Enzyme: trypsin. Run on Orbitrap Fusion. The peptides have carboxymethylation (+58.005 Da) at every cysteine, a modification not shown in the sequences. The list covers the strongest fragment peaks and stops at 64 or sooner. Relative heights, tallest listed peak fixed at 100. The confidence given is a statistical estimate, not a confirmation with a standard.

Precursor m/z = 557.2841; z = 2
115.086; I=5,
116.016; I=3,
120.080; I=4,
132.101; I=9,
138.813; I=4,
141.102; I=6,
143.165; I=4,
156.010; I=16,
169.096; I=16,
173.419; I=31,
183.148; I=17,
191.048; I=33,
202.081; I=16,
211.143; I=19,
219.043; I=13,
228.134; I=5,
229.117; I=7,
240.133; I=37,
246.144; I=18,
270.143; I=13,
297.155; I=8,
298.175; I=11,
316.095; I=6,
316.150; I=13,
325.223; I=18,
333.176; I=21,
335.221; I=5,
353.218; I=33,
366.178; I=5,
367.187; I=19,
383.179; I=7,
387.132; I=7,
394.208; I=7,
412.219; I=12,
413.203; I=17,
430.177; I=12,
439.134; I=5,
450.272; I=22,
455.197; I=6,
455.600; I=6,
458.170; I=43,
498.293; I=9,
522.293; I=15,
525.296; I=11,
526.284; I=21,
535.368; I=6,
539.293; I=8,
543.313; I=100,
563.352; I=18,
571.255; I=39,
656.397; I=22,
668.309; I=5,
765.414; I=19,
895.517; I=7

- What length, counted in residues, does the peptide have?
  Its length is 11 residues.

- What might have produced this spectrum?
  GCPAALPLSNL 99%

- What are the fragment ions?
  132.101 y1 | 141.102 int PA-28 | 169.096 int PA | 183.148 int LP-28 | 191.048 a2 | 202.081 int SN | 211.143 int LP | 219.043 b2 | 228.134 y2-18 | 229.117 y2-17 | 240.133 int PAA | 246.144 y2 | 298.175 int PLS | 316.095 b3 | 316.150 y3-17 | 333.176 y3 | 353.218 int PAAL | 387.132 b4 | 412.219 int PLSN | 430.177 a5 | 450.272 int PAALP | 458.170 b5 | 525.296 y5-18 | 526.284 y5-17 | 543.313 y5 | 563.352 int PAALPL | 571.255 b6 | 656.397 y6 | 668.309 b7 | 895.517 y9

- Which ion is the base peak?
  The m/z 543.313 peak is y5, meaning the last 5 residues (PLSNL), charge 1+.

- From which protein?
  Transforming growth factor-beta-induced protein ig-h3 (TGFBI, Q15582), residues 96 to 106.